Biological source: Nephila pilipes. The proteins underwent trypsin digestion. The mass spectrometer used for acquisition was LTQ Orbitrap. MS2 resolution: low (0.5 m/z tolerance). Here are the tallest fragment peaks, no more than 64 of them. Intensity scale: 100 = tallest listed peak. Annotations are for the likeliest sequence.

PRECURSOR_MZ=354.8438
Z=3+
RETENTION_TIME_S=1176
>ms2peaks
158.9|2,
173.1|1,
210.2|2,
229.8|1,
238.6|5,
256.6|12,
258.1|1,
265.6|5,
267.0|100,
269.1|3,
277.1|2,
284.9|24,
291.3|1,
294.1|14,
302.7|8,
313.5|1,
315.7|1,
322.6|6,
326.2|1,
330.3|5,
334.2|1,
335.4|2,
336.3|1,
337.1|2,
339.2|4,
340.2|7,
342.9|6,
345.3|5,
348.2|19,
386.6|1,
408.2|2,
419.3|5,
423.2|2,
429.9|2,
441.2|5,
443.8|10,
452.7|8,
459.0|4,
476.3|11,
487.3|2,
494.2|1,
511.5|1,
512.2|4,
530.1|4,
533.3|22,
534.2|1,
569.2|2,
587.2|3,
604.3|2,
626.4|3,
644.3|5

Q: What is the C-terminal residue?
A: K (lysine).

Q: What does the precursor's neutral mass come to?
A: 1061.510 Da, i.e. (m/z − 1.00728) × 3.

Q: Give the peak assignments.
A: b7-H2O++ at 256.6; b7++ at 265.6; y7++ at 267.0; b4-H2O+ at 269.1; y8++ at 302.7; b5-H2O+ at 340.2; y4+ at 348.2; y5+ at 419.3; b6-H2O+ at 441.2; y12-H2O++ at 443.8; y12++ at 452.7; y6+ at 476.3; b7-H2O+ at 512.2; b7+ at 530.1; y7+ at 533.3; y7+ M+1 at 534.2; y8+ at 604.3; b9+ at 644.3

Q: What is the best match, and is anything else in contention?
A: ASAGATAGGAGSGK
Probability correct: 99%
Alternatives: none

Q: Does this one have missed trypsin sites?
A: The peptide contains none.

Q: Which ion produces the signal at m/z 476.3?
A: Assignment for m/z 476.3: y6+, i.e. the last 6 residues (GAGSGK), charge 1+.